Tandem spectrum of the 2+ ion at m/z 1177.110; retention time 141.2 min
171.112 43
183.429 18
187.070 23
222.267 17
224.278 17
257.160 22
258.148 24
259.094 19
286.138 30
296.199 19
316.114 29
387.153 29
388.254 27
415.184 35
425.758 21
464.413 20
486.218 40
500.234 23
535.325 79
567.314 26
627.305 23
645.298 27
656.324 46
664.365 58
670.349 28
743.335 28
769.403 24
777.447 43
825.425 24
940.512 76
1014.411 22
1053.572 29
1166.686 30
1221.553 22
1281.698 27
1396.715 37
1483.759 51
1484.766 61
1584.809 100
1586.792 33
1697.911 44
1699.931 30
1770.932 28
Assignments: 1584.809 (y13), 535.325 (y4), 940.512 (y7), 1484.766 (y12 isotope), 664.365 (y5), 1483.759 (y12), 656.324 (b7), 1697.911 (y14), 777.447 (y6), 171.112 (b2), 1396.715 (y11), 415.184 (int VGEE), 1166.686 (y9), 286.138 (int VGE), 387.153 (int GEEA), 316.114 (int GEE), 1281.698 (y10), 388.254 (y3), 769.403 (b8), 258.148 (y2-NH3), 187.070 (int GE), 257.160 (y2-H2O), 259.094 (int EE)
Ranked matches:
* AVVGEEALTSDDLLYLEFLQK [firm]
Modifications: none
Elemental formula: C107H169N23O36
Calculated monoisotopic mass: 2352.2101 Da
Explained intensity: 66%
Bond coverage: 12 of 20
Taxon: Homo sapiens
Order not shown by the fragments: A1-V2, V3-A7, L19-K21

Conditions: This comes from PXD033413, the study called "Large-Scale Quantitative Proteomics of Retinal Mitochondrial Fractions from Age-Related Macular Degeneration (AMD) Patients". The sample is from Homo sapiens. Conditions of this sample: material: retinal pigment epithelium, organelle-enriched fraction; clinical group: early AMD (Minnesota Grading System stage 2). For digestion, trypsin was used. Which instrument? Orbitrap Fusion Lumos.